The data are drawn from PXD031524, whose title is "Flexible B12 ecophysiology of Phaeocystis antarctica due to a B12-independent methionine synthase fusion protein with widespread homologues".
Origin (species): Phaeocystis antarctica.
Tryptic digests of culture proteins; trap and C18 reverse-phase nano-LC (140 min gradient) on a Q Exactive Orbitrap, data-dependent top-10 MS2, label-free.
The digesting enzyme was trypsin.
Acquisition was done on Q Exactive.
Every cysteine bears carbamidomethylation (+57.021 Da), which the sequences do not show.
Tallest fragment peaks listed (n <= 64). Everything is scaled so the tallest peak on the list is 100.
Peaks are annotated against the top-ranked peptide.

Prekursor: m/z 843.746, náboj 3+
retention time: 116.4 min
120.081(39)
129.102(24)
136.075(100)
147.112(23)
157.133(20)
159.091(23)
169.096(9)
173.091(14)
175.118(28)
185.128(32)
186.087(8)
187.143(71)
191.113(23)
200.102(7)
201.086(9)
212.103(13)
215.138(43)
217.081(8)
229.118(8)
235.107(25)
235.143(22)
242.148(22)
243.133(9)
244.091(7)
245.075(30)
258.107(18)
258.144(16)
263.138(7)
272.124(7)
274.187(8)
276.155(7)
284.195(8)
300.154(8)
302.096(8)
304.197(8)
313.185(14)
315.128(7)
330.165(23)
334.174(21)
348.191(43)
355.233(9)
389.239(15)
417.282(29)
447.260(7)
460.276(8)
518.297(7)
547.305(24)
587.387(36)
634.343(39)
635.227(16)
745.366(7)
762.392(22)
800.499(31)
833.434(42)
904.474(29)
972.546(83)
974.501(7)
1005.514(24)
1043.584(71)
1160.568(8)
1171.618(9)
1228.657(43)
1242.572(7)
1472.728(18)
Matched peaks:
ion	m/z
F immonium	120.081
y1-H2O+	129.102
Y immonium	136.075
y1+	147.112
a2+	157.133
b2+	185.128
y2-H2O+	258.144
y2+	276.155
int. VAL	284.195
int. ALD	300.154
int. AYV	334.174
b3+	348.191
y3+	389.239
b4+	447.260
y4+	460.276
b5+	518.297
y5+	547.305
y6+	634.343
y7-NH3+	745.366
y7+	762.392
y8+	833.434
y9+	904.474
y10+	1005.514
First choice: LAYVALDFDQEMQTAAQSSALEK, confident
Modifications: none
Chemical formula: C110H173N27O39S
Share of listed intensity explained: 40%
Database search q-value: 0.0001
Protein match: Actin (PANT1444_LOCUS18605, A0A6T7U5C1)